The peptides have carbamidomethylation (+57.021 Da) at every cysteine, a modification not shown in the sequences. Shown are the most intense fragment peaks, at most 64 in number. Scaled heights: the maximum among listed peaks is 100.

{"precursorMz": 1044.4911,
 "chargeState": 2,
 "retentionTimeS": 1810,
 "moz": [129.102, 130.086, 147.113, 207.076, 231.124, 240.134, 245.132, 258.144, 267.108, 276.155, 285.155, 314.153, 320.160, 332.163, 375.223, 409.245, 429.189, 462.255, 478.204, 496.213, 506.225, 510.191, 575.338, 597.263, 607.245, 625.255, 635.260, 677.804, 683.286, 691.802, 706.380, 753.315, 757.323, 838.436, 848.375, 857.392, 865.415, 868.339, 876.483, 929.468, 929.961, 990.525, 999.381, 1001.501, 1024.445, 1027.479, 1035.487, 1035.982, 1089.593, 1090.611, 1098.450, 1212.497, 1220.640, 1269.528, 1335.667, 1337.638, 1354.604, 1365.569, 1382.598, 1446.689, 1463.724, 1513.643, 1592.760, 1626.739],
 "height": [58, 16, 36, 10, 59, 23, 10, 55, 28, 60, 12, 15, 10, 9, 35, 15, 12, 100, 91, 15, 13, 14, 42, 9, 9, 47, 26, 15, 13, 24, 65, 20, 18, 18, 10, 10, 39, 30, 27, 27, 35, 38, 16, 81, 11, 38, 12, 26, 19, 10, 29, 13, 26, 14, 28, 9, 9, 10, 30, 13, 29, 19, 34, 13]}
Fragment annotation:
  147.113 y1
  276.155 y2
  375.223 y3
  462.255 y4
  575.338 y5
  706.380 y6
  876.483 y8
  990.525 y9
  1089.593 y10
  1220.640 y11
  1335.667 y12
  1463.724 y13
  1592.760 y14
  865.415 y15++
  929.468 y16++
  496.213 b4
  625.255 b5
  753.315 b6
  868.339 b7
  999.381 b8
  1098.450 b9
  1212.497 b10
  1269.528 b11
  635.260 b11++
  1382.598 b12
  691.802 b12++
  1513.643 b13
  757.323 b13++
  1626.739 b14
  129.102 y1-H2O
  130.086 y1-NH3
  258.144 y2-H2O
  1446.689 y13-NH3
  478.204 b4-H2O
  607.245 b5-H2O
  1365.569 b12-NH3
  683.286 b12-NH3++
  848.375 b15-H2O++
  597.263 a5
  1354.604 a12
  1035.487 precursor-H2O++
  1035.982 precursor-NH3++
  245.132 int. IM
  267.108 int. HE
  285.155 int. NGI
  314.153 int. MLS-H2O
  332.163 int. MLS
  510.191 int. HEQD
Possible peptides:
1) DDKHEQDMVNGIMLSVEK	very high
Molecular formula: C86H142N24O32S2; Calculated monoisotopic mass: 2086.9663 Da; Cleavages seen: 16 of 17; Species: Homo sapiens; Stretches of unproven order: none

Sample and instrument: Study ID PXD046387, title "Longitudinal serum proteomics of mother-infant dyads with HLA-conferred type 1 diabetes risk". Biological source: Homo sapiens. Conditions of this sample: material: serum; clinical group: HLA-conferred type 1 diabetes risk; time: time of delivery. Proteins were digested with trypsin. Peptides were fragmented with HCD and the spectra were recorded on Q Exactive HF.